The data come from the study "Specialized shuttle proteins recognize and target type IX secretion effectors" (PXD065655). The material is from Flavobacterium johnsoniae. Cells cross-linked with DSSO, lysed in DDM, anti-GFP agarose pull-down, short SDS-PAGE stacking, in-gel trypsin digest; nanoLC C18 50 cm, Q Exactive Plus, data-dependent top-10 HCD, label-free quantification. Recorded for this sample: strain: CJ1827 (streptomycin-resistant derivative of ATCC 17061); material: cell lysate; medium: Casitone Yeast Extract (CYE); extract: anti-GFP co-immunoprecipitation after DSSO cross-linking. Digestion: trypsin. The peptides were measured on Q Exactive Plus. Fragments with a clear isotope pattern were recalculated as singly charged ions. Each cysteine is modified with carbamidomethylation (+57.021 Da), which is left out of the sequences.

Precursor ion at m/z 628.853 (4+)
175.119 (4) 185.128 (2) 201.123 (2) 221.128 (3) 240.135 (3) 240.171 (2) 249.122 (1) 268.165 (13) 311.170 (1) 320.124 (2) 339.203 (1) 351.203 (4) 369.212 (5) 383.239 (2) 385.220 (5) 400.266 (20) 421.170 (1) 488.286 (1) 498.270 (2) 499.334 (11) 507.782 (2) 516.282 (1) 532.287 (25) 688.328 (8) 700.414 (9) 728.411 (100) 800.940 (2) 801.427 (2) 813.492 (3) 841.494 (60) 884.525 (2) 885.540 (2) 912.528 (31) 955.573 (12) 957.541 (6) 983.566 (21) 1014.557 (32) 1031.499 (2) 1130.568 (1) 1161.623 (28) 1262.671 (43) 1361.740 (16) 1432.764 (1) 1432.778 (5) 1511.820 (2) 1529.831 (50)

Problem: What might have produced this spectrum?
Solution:
- RLDFPVLAAPAVTFGDITEVPKR (almost certain)

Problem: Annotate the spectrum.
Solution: 175.119 is y1 +R, 400.266 is y3 +PK, 499.334 is y4 +V, 957.541 is y8, 1014.557 is y9 +G, 507.782 is y9++, 1161.623 is y10 +F, 1262.671 is y11 +T, 1361.740 is y12 +V, 1432.778 is y13 +A, 1529.831 is y14 +P, 800.940 is y15++ +A, 385.220 is b3 +RLD, 532.287 is b4 +F, 728.411 is b6 +PV, 841.494 is b7 +L, 912.528 is b8 +A, 983.566 is b9 +A, 383.239 is y3-NH3, 1511.820 is y14-H2O, 700.414 is a6, 813.492 is a7, 955.573 is a9, 185.128 is LA internal, 201.123 is VT internal, 221.128 is TF-CO internal, 240.135 is AAP internal, 249.122 is TF internal, 268.165 is PAV internal, 311.170 is AAPA internal, 320.124 is FGD internal, 339.203 is APAV internal, 369.212 is PAVT internal, 421.170 is TFGD internal, 516.282 is PAVTF internal

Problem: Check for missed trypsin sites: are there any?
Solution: 2: after R1 and K22.

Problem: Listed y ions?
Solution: y1, y3, y4, y8, y9, y10, y11, y12, y13, y14 and y15.